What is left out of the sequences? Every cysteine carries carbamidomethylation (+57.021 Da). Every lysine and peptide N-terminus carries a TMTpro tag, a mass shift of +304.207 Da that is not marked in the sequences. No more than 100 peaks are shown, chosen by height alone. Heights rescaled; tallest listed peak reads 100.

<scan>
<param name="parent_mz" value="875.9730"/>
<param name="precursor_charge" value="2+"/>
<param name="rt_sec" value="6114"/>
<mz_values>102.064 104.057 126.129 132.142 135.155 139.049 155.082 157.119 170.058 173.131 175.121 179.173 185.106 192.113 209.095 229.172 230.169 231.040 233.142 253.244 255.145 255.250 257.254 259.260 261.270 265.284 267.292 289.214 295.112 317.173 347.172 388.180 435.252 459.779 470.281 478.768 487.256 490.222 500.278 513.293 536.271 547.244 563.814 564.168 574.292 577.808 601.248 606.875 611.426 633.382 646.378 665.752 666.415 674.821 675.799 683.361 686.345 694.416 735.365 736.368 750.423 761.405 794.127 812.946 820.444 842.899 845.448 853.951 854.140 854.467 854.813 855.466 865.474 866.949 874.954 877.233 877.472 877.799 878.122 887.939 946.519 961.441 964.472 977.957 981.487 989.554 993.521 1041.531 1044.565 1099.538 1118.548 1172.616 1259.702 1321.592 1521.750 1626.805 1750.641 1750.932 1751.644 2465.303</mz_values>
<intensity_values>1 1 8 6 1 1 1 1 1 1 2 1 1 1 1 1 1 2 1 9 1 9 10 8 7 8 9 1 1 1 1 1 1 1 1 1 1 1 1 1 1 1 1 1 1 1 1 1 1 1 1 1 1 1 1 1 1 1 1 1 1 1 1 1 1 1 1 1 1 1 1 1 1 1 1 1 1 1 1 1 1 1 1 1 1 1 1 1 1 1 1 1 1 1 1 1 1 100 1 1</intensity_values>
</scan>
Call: GGTLMTVTGEVEPR (prob. 60%)
Neutral mass: 1749.931 Da
Identified fragments: y1+ = 175.121, y4+ = 500.278, y6+ = 686.345, y10+ = 1118.548, b4+ = 633.382, b6+ = 865.474, y2-NH3+ = 255.145, b7-H2O+ = 946.519, prec-H2O++ = 866.949, prec+ = 1750.932, reporter = 126.129, reporter = 132.142, reporter = 135.155

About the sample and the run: This one is from Cricetulus griseus. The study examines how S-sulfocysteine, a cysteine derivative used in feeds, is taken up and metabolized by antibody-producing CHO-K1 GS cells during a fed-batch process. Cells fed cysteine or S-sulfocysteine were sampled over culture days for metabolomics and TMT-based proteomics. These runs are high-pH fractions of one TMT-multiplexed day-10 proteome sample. The sample: run type: fraction series; strain: CHO-K1 GS; material: cells; extract: tryptic peptides, high pH reversed-phase fraction; fraction: fraction 2. The proteins had been digested by trypsin. Instrument used: timsTOF Pro.